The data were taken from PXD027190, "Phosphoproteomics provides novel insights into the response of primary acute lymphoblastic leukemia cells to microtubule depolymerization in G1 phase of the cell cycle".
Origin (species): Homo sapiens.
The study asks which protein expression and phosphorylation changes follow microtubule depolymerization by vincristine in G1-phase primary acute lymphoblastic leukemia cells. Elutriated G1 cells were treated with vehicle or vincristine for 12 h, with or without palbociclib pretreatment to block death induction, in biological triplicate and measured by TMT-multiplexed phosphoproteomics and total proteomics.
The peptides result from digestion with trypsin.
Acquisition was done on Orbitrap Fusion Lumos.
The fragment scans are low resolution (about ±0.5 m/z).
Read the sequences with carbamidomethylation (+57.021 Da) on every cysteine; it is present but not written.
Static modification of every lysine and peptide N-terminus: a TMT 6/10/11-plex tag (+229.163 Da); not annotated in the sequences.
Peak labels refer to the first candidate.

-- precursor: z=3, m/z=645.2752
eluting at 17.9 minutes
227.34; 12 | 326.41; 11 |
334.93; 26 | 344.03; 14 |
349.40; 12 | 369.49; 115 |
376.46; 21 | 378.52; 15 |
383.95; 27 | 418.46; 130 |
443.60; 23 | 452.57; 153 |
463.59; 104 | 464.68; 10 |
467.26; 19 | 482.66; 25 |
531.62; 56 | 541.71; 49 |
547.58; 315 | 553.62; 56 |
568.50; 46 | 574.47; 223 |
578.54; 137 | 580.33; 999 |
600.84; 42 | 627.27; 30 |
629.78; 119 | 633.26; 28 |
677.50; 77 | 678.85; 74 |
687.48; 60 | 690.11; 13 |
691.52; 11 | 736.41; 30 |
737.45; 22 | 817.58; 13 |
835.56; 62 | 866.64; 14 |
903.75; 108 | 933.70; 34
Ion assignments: y1 +K (376.46), y2 +S (463.59), y3 +D (578.54), y4 +V (677.50), y6 +PE (903.75), y6 2+ (452.57), b2 +S(+79.97)R (553.62), b9 2+ (678.85), b10 2+ +D (736.41), y6-H2O 2+ (443.60), b5-H3PO4 2+ (383.95), b6-H3PO4 (933.70), b8-H3PO4 2+ (580.33), b10-H3PO4 2+ (687.48), a1 (369.49), y2 isotope (464.68)
Best hit: S(+79.97)RSGS(+79.97)S(+79.97)PEVDSK
Match confidence: 45%
Not ruled out: S(+79.97)RS(+79.97)GSS(+79.97)PEVDSK - 25%; SRS(+79.97)GS(+79.97)S(+79.97)PEVDSK - 25%
Organism: Homo sapiens | Observed mass: 1932.804 Da